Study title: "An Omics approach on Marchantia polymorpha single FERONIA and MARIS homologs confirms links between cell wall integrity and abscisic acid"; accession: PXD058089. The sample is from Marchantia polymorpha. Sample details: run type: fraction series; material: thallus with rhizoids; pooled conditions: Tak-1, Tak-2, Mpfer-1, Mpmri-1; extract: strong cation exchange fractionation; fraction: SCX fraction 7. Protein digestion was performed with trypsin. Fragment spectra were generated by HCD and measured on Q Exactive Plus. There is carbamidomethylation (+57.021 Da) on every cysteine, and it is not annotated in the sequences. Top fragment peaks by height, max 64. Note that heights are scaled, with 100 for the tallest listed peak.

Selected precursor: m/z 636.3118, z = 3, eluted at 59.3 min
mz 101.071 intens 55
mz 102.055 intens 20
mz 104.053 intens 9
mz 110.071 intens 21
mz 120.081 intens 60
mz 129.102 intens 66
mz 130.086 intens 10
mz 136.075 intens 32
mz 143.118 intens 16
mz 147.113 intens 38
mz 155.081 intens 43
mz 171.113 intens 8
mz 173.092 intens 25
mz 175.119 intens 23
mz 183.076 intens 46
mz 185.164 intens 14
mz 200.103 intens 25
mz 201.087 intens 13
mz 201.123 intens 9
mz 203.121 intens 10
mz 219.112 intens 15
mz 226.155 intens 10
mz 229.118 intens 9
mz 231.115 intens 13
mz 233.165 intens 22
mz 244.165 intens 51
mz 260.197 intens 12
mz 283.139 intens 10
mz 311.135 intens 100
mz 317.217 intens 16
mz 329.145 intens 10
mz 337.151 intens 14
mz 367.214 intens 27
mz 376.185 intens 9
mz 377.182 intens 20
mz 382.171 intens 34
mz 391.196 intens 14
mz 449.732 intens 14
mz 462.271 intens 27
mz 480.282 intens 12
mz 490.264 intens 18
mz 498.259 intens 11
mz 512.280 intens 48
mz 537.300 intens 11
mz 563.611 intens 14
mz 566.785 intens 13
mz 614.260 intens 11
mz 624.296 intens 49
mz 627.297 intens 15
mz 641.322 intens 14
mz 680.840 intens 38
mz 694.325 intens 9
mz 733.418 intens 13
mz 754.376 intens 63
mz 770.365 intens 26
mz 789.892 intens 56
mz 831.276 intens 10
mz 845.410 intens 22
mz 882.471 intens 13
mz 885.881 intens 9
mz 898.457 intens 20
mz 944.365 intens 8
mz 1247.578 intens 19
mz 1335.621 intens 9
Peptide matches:
  EAQAFIDAYKEEPGNPK (0.99)
Calculated mass: 1905.9109 Da | Share of listed intensity explained: 71% | Backbone bonds with an ion: 12 of 16 | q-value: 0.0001 | Protein match: Nucleoporin Nup54 alpha-helical domain-containing protein (AXG93_3104s1010, A0A176WRW9) | Position in protein: 222-238 | Taxon: Marchantia polymorpha | Precursor neutral mass: 1905.914 Da
Assignments: 101.071 is imm(Q) | 102.055 is a1 | 120.081 is imm(F) | 129.102 is y1-H2O | 130.086 is y1-NH3 | 136.075 is imm(Y) | 147.113 is y1 | 155.081 is int. PG | 173.092 is a2 | 183.076 is b2-H2O | 200.103 is int. AQ | 201.087 is b2 | 201.123 is int. ID-CO | 219.112 is int. AF | 226.155 is y2-H2O | 229.118 is int. ID | 244.165 is y2 | 311.135 is b3-H2O | 329.145 is b3 | 376.185 is int. FID | 382.171 is b4-H2O | 449.732 is y8^2+ | 512.280 is y5 | 566.785 is y10^2+ | 624.296 is y11^2+ | 641.322 is y6 | 680.840 is y12^2+ | 754.376 is y13^2+ | 770.365 is y7 | 789.892 is y14^2+ | 845.410 is y15-NH3^2+ | 898.457 is y8 | 1247.578 is y11